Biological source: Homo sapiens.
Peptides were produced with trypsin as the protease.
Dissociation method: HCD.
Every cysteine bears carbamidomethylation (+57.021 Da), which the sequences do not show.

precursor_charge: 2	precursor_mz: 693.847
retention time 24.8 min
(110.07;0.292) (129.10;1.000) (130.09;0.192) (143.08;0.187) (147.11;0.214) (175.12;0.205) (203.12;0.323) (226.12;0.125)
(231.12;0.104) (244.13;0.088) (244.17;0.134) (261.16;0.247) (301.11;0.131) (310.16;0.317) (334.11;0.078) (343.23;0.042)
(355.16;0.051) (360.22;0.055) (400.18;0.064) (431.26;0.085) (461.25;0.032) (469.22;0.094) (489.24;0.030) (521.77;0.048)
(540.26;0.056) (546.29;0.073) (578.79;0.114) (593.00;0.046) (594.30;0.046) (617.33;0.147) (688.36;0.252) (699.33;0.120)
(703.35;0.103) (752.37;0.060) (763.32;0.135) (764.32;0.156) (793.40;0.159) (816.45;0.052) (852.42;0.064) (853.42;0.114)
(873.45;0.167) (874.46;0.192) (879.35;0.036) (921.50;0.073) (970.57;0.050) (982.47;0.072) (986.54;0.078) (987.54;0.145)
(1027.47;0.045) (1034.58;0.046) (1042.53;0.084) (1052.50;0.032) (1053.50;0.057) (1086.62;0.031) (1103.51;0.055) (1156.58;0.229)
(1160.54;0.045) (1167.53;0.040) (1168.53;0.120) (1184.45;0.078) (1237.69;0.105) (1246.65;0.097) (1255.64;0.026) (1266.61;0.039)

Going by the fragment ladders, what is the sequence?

Given a precursor m/z of 693.847 and a charge of 2+, the neutral mass equals 1385.679 Da.

The y-ion series, read from the C-terminus, with a start of 19.018 (water plus a proton):
y1 147.11: +128.09 = K
y2 261.16: +114.05 = N
y3 360.22: +99.06 = V
y4 431.26: +71.04 = A
y5 546.29: +115.03 = D
y6 617.33: +71.04 = A
y7 688.36: +71.03 = A
y8 1042.53: +354.17 = K(+226.08)
y9 1156.58: +114.05 = N
y10 1255.64: +99.06 = V
Spacing between the final y ion and MH+: 131.05 = M

b fragments, read from the N-terminus, starting with one proton (1.007):
b2 231.12: +230.11 = a gap that may be M + V (this step gives no order)
b? 699.33: +468.21 = a gap of unknown composition
b? 1027.47: +328.14 = a gap of unknown composition
Going from the last b ion to the whole peptide (MH+ minus water): 341.21 = a gap of unknown composition

With a calculated mass of 1385.680 Da, MVNK[+226.0776]AADAVNK is the matched peptide.

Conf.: very likely, 90%
Annotation:
129.10 y1-H2O
130.09 y1-NH3
147.11 y1
203.12 a2
231.12 b2
244.13 y2-NH3
261.16 y2
360.22 y3
400.18 int DAVN
431.26 y4
521.77 y8^2
540.26 int NK[+226.0776]A
546.29 y5
578.79 y9^2
617.33 y6
688.36 y7
699.33 b4
1027.47 b8
1042.53 y8
1156.58 y9
1255.64 y10